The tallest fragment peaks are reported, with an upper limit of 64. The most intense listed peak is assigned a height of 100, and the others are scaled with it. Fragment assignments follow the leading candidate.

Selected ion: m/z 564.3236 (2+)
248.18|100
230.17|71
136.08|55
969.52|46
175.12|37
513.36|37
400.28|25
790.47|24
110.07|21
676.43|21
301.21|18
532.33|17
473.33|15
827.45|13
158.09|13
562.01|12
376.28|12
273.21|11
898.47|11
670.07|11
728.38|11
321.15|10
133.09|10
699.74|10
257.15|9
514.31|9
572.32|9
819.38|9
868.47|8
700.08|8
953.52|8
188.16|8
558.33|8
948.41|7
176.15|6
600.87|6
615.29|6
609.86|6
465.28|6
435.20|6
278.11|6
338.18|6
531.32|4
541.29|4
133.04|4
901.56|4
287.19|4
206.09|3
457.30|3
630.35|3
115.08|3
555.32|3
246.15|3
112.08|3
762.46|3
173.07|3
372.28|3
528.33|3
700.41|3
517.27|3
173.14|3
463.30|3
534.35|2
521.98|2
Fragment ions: 175.12 y1+, 338.18 y2+, 615.29 y4+, 728.38 y5+, 827.45 y6+, 301.21 b1+, 400.28 b2+, 513.36 b3+, 676.43 b4+, 790.47 b5+, 953.52 b6+, 158.09 y1-NH3+, 321.15 y2-NH3+, 435.20 y3-NH3+, 273.21 a1+, 372.28 a2+, 555.32 parent-H2O++, 136.08 imm Y, 230.17 whole tag
Sequence: (+229.16)-AVLYNYR
Conf.: 99%
Formula: C50[13C]4H83N12[15N]O13 | Monoisotopic mass: 1126.6338 Da | Mass error: -1.0 ppm | From protein: Complement C3 (C3, P01024) | Location: 849-855

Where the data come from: The sample was sourced from Homo sapiens. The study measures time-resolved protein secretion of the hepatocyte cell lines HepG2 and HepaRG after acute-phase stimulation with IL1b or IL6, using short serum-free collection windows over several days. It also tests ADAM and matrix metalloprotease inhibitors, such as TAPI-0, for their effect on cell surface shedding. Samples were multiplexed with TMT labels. Experimental condition: material: secretome (cell culture supernatant). The protease here was trypsin. The instrument in this experiment was Q Exactive.